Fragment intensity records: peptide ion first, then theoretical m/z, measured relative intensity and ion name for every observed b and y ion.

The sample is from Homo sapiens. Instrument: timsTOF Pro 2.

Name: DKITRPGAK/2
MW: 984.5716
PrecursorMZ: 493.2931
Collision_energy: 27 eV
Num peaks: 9
244.13 34 b2
357.21 39 b3
372.22 57 y4
528.33 63 y5
614.36 85 b5
629.37 85 y6
742.46 100 y7
768.44 21 b7
839.47 10 b8

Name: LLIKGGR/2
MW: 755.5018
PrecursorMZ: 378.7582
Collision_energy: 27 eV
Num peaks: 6
227.18 26 b2
289.16 34 y3
417.26 100 y4
525.38 23 b5
530.34 99 y5
643.42 42 y6

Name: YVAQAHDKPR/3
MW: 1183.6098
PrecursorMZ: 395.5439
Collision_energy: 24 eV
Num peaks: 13
272.17 25 y2
326.68 22 y5²⁺
362.20 30 y6²⁺
400.27 20 y3
426.23 25 y7²⁺
461.75 100 y8²⁺
462.23 14 b4
511.28 41 y9²⁺
515.29 32 y4
652.35 44 y5
723.39 41 y6
851.45 13 y7
922.49 10 y8

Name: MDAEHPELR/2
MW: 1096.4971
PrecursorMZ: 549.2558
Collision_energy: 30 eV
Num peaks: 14
247.07 7 b2
288.20 15 y2
318.11 10 b3
417.25 4 y3
447.15 7 b4
514.30 100 y4
584.21 37 b5
651.36 48 y5
681.27 3 b6
780.40 14 y6
810.31 10 b7
851.44 22 y7
923.39 3 b8
966.46 20 y8

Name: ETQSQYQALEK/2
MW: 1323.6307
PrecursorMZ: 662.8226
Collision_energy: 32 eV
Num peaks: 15
231.10 35 b2
276.16 33 y2
389.24 27 y3
446.19 31 b4
460.28 100 y4
574.25 42 b5
588.34 39 y5
737.31 42 b6
751.40 72 y6
865.37 13 b7
879.46 52 y7
966.49 54 y8
1049.49 16 b9
1094.55 30 y9
1178.53 6 b10

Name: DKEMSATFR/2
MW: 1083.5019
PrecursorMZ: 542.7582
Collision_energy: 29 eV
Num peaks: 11
244.13 42 b2
373.17 23 b3
423.24 32 y3
494.27 26 y4
581.30 56 y5
591.24 26 b5
662.28 19 b6
712.34 58 y6
763.33 6 b7
841.39 100 y7
910.40 13 b8